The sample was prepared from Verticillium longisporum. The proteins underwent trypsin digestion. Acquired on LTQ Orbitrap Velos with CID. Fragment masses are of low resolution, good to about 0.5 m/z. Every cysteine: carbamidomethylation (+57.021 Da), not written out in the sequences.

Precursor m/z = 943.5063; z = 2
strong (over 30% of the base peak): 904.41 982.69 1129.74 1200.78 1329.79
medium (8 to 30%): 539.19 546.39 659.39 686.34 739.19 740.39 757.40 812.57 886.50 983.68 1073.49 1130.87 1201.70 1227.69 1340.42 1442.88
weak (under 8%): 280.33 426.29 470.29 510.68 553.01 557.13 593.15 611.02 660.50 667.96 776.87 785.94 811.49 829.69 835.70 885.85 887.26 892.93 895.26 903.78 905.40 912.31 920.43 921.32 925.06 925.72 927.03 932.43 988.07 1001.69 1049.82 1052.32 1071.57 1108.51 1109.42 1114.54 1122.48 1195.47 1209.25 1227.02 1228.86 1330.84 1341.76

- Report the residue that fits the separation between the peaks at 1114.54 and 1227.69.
  Here the gap is 113.15, a match for leucine or isoleucine (L/I) with its residue mass of 113.08.

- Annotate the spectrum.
  - y4, 546.39
- y5, 659.39
- y8, 982.69
- y9, 1129.74
- y10, 1200.78
- y11, 1329.79
- y12, 1442.88
- b5, 686.34
- b6, 757.40
- b7, 904.41
- b9, 1114.54
- b10, 1227.69
- b3-H2O, 426.29
- b4-H2O, 539.19
- b7-H2O, 886.50
- y5 isotope, 660.50
- b7 isotope, 905.40
- y8 isotope, 983.68
- y9 isotope, 1130.87
- y10 isotope, 1201.70
- b10 isotope, 1228.86
- y11 isotope, 1330.84

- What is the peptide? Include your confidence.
    EWQIEAFPLLLEELR [0.99]

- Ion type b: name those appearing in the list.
  b5, b6, b7, b9 and b10.

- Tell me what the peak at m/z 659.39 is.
  m/z 659.39 is y5: the last 5 residues (LEELR), charge 1+.

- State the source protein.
  chitinase (BN1708_007860, A0A0G4NNN8), residues 154 to 168; number of other genes with the same peptide: 3.

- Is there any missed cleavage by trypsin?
  None present.